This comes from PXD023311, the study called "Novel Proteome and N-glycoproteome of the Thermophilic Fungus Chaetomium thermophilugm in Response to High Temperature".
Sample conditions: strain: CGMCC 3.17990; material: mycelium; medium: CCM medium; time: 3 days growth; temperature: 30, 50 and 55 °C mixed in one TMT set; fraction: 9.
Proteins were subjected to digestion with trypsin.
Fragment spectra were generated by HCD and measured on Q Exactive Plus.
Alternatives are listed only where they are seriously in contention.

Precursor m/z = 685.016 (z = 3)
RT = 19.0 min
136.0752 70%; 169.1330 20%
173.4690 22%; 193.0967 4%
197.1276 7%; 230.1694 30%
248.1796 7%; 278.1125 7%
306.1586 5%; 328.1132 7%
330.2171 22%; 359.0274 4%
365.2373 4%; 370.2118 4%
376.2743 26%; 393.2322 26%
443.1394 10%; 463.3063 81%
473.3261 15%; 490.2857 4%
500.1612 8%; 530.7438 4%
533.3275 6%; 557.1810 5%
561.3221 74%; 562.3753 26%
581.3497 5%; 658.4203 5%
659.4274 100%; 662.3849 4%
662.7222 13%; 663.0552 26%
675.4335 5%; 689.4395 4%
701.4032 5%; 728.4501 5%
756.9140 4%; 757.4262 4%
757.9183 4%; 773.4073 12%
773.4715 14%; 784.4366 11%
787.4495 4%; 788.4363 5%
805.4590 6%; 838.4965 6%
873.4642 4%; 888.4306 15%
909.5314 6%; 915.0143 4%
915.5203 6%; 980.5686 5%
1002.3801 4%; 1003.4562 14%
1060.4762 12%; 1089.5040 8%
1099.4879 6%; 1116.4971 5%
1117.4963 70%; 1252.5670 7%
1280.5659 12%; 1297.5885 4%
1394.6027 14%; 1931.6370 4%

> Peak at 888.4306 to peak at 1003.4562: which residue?
Between the peaks lies a gap of 115.0256, matching aspartate (D), for which the residue mass is 115.0269.

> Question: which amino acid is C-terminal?
Lysine, i.e. K.

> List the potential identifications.
- [TMT6plex]-YPAPDDDGGYNPVSK[TMT6plex]: near certain

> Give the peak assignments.
  136.0752 imm. Y
  169.1330 int(PV-CO)
  197.1276 int(PV)
  230.1694 intact tag
  278.1125 int(YN)
  328.1132 int(PDD)
  330.2171 y4^2
  365.2373 a1
  376.2743 y1
  393.2322 b1
  443.1394 int(PDDD)
  463.3063 y2
  490.2857 b2
  500.1612 int(PDDDG)
  533.3275 a3
  557.1810 int(PDDDGG)
  561.3221 b3
  562.3753 y3
  659.4274 y4
  773.4073 b5
  773.4715 y5
  888.4306 b6
  1003.4562 b7
  1060.4762 b8
  1089.5040 a9
  1099.4879 b9-H2O
  1117.4963 b9
  1252.5670 a10
  1280.5659 b10
  1394.6027 b11

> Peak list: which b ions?
b1, b2, b3, b5, b6, b7, b8, b9, b10 and b11.